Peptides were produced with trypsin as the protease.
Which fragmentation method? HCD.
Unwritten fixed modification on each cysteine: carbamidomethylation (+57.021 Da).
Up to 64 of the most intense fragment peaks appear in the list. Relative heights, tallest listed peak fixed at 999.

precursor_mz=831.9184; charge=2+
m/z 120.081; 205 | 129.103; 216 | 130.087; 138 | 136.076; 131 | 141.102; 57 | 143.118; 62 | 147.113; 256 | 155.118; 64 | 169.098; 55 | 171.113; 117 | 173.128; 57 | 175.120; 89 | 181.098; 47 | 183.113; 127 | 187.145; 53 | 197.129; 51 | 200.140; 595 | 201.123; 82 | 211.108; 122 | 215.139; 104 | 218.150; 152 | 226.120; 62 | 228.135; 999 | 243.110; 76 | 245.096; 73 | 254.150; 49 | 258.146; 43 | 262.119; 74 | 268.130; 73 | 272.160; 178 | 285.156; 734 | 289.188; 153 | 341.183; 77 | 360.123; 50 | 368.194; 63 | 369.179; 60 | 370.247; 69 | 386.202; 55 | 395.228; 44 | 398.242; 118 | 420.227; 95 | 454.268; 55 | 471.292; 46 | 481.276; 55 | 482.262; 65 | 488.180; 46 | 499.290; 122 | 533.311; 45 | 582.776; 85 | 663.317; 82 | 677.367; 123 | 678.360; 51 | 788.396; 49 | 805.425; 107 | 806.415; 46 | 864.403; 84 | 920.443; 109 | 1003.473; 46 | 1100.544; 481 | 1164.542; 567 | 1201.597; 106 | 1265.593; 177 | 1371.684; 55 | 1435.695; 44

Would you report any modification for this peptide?
Yes, the peptide has oxidation on M7.

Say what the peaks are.
* 228.135 = b2
* 285.156 = b3
* 200.140 = a2
* 1164.542 = y11
* 1100.544 = y11-CH4SO
* 147.113 = y1
* 129.103 = y1-H2O
* 272.160 = y3-NH3
* 1265.593 = y12
* 289.188 = y3
* 218.150 = y2
* 130.087 = y1-NH3
* 677.367 = y7
* 499.290 = b5
* 211.108 = b2-NH3
* 398.242 = b4
* 171.113 = LG internal
* 805.425 = y8
* 1201.597 = y12-CH4SO
* 215.139 = LT internal
* 420.227 = y4
* 582.776 = y11 2+
* 201.123 = y2-NH3
* 245.096 = PM(ox) internal
* 268.130 = b3-NH3
* 370.247 = a4
* 482.262 = b5-NH3
* 143.118 = LG-CO internal
* 481.276 = b5-H2O
* 386.202 = QGSL internal
* 187.145 = LT-CO internal
* 197.129 = LT-H2O internal
* 360.123 = PM(ox)D internal
* 788.396 = y8-NH3
* 488.180 = PM(ox)DQ internal
* 471.292 = a5
* 533.311 = y5
* 1435.695 = y14
* 258.146 = GSL internal

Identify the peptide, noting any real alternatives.
* NLGLTPM(ox)DQGSLMAAK - high

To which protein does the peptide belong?
Metalloreductase STEAP4 (STEAP4, Q687X5), residues 172 to 187.

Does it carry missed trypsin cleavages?
It has none.